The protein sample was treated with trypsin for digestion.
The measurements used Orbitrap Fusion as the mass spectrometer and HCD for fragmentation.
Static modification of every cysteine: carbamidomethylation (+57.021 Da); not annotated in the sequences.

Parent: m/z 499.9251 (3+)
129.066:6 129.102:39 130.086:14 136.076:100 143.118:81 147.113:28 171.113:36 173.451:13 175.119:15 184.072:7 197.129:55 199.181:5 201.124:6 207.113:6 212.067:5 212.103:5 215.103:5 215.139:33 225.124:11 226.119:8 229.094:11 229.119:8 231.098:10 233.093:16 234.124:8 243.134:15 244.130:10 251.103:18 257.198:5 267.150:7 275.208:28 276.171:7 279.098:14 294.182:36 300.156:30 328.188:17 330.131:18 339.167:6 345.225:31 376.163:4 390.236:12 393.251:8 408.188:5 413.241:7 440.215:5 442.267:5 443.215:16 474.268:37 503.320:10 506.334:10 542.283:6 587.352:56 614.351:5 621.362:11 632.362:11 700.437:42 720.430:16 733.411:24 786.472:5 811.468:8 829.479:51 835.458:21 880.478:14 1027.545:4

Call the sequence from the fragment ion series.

The uncharged mass of the precursor at m/z 499.9251 (3+) is 1496.753 Da.

y series read C-terminus first; origin at water plus a proton (19.018):
y1 147.113: +128.095 = K
y2 275.208: +128.095 = K
y3 390.236: +115.028 = D
y4 503.320: +113.084 = L/I
y5 632.362: +129.042 = E
y6 733.411: +101.049 = T
y7 880.478: +147.067 = F
y8 1027.545: +147.067 = F
Gap between the last y ion and the whole peptide (MH+): 470.22 = a gap of unknown composition

Sequence with mass gaps: [470.22]FFTELDKK. L = Leu or Ile.

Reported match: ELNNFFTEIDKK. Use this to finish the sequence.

The gap of 470.22 is ELNN, calculated 470.213.
Whole peptide: calculated 1496.751 Da, measured 1496.753.

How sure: firm, 99%
Ion assignments: 147.113 = y1; 275.208 = y2; 390.236 = y3; 503.320 = y4; 632.362 = y5; 733.411 = y6; 880.478 = y7; 1027.545 = y8; 243.134 = b2; 129.102 = y1-H2O; 130.086 = y1-NH3; 257.198 = y2-H2O; 614.351 = y5-H2O; 225.124 = b2-H2O; 339.167 = b3-H2O; 215.139 = a2
Likely interfering peptide: YDVDLVFK (2+, m/z 499.76): 279.098 = b2; 294.182 = y2; 393.251 = y3; 506.334 = y4; 621.362 = y5; 720.430 = y6; 835.458 = y7